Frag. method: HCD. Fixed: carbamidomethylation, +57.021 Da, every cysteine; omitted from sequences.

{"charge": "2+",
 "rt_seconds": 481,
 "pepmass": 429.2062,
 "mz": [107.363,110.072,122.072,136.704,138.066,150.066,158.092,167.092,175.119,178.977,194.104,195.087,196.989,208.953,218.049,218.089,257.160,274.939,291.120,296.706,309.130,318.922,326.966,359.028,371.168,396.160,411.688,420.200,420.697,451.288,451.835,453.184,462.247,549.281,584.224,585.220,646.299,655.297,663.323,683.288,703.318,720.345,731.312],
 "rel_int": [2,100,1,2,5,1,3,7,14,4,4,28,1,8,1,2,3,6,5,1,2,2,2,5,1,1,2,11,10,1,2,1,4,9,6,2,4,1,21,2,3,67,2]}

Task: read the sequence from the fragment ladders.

For precursor m/z 429.2062 and charge 2+: neutral mass 856.398 Da.

Beginning at water plus a proton (19.018), read the y ions from the C-terminus:
y1 175.119: +156.101 = R
y ion 462.247: +287.128 = a mass that would fit M + R, or T + W
y ion 549.281: +87.034 = S
y ion 663.323: +114.042 = N
y ion 720.345: +57.022 = G
MH+ minus the last y ion: 137.06 = H

b ions: N-terminus first, starting mass one proton (1.007):
b2 195.087: +194.080 = a mass that would fit G + H
b3 309.130: +114.043 = N
b4 396.160: +87.030 = S
b5 453.184: +57.024 = G
b6 584.224: +131.040 = M
b7 683.288: +99.064 = V
Between the last b ion and the whole peptide (MH+ - H2O): 156.11 = R

The assignment is HGNSGMVR, and calculation gives its mass as 856.397 Da.

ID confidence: 0.99
Fragment assignments: 110.072 is immonium H, 158.092 is y1-NH3, 167.092 is a2, 175.119 is y1, 195.087 is b2, 218.089 is b5-H2O++, 257.160 is y2-NH3, 291.120 is b3-H2O, 309.130 is b3, 396.160 is b4, 420.200 is p-H2O++, 420.697 is p-NH3++, 453.184 is b5, 462.247 is y4, 549.281 is y5, 584.224 is b6, 646.299 is y6-NH3, 655.297 is a7, 663.323 is y6, 683.288 is b7, 703.318 is y7-NH3, 720.345 is y7